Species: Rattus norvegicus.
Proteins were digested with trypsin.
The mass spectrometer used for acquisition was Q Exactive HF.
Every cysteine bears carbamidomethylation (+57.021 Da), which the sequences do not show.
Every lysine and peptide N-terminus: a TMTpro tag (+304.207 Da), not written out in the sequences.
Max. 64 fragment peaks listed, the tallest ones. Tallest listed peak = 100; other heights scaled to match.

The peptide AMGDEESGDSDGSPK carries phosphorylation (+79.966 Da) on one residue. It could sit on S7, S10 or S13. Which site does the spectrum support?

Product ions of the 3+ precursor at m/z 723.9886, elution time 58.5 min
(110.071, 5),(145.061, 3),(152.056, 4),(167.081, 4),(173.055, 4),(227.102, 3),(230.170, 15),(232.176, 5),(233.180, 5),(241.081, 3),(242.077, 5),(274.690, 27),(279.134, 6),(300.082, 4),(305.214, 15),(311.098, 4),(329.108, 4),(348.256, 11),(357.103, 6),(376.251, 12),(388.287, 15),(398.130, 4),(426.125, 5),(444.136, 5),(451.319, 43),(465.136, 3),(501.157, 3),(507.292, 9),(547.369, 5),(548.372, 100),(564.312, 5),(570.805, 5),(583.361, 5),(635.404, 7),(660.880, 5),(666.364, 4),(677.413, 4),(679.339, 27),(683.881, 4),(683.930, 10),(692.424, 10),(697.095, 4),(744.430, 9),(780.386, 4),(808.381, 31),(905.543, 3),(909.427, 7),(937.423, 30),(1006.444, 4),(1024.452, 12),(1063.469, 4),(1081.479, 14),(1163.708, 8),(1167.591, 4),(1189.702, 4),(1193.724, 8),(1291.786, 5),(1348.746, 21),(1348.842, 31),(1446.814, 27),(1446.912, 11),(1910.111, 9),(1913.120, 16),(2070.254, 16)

The modification is located at S10, i.e. AMGDEESGDS[+79.9663]DGSPK. The evidence from b_7 at 1024.452 and b_8 at 1081.479 fits S10 and not S7. The observation of y_3 at 635.404 and y_4 at 692.424 is consistent with S10 and inconsistent with S13.

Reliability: firm
Annotated peaks:
- internal SG, 145.061
- internal GD, 173.055
- y_2++, 274.690
- whole tag, 305.214
- a_1, 348.256
- b_1, 376.251
- y_1, 451.319
- b_2, 507.292
- y_2, 548.372
- b_3, 564.312
- y_3, 635.404
- b_4, 679.339
- y_4, 692.424
- a_5, 780.386
- b_5, 808.381
- a_6, 909.427
- b_6, 937.423
- b_7-H2O, 1006.444
- b_7, 1024.452
- b_8-H2O, 1063.469
- b_8, 1081.479